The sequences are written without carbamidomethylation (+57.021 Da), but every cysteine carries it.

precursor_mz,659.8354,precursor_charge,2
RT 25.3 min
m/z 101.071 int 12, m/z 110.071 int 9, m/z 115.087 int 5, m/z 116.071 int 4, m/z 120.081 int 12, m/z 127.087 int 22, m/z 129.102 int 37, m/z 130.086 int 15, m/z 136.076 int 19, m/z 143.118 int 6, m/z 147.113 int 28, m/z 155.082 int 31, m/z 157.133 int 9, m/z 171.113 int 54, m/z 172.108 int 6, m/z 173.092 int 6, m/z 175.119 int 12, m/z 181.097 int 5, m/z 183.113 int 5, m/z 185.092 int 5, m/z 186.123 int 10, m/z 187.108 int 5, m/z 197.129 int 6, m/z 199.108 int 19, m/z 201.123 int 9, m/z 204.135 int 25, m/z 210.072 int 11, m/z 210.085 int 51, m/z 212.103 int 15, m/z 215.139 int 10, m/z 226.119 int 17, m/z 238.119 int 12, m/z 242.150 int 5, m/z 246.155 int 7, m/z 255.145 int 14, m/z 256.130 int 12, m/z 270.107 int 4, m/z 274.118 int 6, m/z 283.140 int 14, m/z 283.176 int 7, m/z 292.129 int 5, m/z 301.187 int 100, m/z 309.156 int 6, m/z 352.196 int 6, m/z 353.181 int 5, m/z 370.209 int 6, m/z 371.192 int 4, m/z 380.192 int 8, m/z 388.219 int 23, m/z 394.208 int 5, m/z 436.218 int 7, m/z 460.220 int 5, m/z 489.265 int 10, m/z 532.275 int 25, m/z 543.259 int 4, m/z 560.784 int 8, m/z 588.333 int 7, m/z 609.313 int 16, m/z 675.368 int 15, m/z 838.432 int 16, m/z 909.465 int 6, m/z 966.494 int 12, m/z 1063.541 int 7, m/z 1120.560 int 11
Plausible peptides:
1. TPGPGAYSVTSPGK [0.99]
PTMs: none; Elemental formula: C58H91N15O20; Share of listed intensity explained: 75%; Bonds covered: 13 of 13; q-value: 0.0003; Order not shown by the fragments: none
Assignments:
m/z 101.071 int 12 assignment ?, m/z 110.071 int 9 assignment ?, m/z 115.087 int 5 assignment ?, m/z 116.071 int 4 assignment ?, m/z 120.081 int 12 assignment ?, m/z 127.087 int 22 assignment int. PG-CO, m/z 129.102 int 37 assignment y1-H2O, m/z 130.086 int 15 assignment y1-NH3, m/z 136.076 int 19 assignment Imm-Y, m/z 143.118 int 6 assignment ?, m/z 147.113 int 28 assignment y1, m/z 155.082 int 31 assignment int. PG, m/z 157.133 int 9 assignment ?, m/z 171.113 int 54 assignment a2, m/z 172.108 int 6 assignment ?, m/z 173.092 int 6 assignment ?, m/z 175.119 int 12 assignment ?, m/z 181.097 int 5 assignment b2-H2O, m/z 183.113 int 5 assignment int. VT-H2O, m/z 185.092 int 5 assignment int. SP, m/z 186.123 int 10 assignment y2-H2O, m/z 187.108 int 5 assignment y2-NH3, m/z 197.129 int 6 assignment ?, m/z 199.108 int 19 assignment b2, m/z 201.123 int 9 assignment int. VT, m/z 204.135 int 25 assignment y2, m/z 210.072 int 11 assignment ?, m/z 210.085 int 51 assignment ?, m/z 212.103 int 15 assignment int. GPG, m/z 215.139 int 10 assignment ?, m/z 226.119 int 17 assignment int. PGA, m/z 238.119 int 12 assignment b3-H2O, m/z 242.150 int 5 assignment ?, m/z 246.155 int 7 assignment ?, m/z 255.145 int 14 assignment ?, m/z 256.130 int 12 assignment b3, m/z 270.107 int 4 assignment ?, m/z 274.118 int 6 assignment ?, m/z 283.140 int 14 assignment int. GPGA, m/z 283.176 int 7 assignment y3-H2O, m/z 292.129 int 5 assignment int. GAY, m/z 301.187 int 100 assignment y3, m/z 309.156 int 6 assignment int. PGPG, m/z 352.196 int 6 assignment ?, m/z 353.181 int 5 assignment b4, m/z 370.209 int 6 assignment y4-H2O, m/z 371.192 int 4 assignment y4-NH3, m/z 380.192 int 8 assignment int. PGPGA, m/z 388.219 int 23 assignment y4, m/z 394.208 int 5 assignment ?, m/z 436.218 int 7 assignment ?, m/z 460.220 int 5 assignment ?, m/z 489.265 int 10 assignment y5, m/z 532.275 int 25 assignment y11++, m/z 543.259 int 4 assignment int. PGPGAY, m/z 560.784 int 8 assignment y12++, m/z 588.333 int 7 assignment y6, m/z 609.313 int 16 assignment y13++, m/z 675.368 int 15 assignment y7, m/z 838.432 int 16 assignment y8, m/z 909.465 int 6 assignment y9, m/z 966.494 int 12 assignment y10, m/z 1063.541 int 7 assignment y11, m/z 1120.560 int 11 assignment y12

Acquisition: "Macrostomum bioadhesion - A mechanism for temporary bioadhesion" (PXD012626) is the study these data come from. Source organism: Macrostomum lignano. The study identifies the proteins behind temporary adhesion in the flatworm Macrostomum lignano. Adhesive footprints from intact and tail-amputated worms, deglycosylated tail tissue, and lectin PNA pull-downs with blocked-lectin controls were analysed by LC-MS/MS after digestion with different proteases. The sample: strain: DV1. Protease: trypsin. The peptide ions were fragmented by HCD; the mass spectrometer was Q Exactive.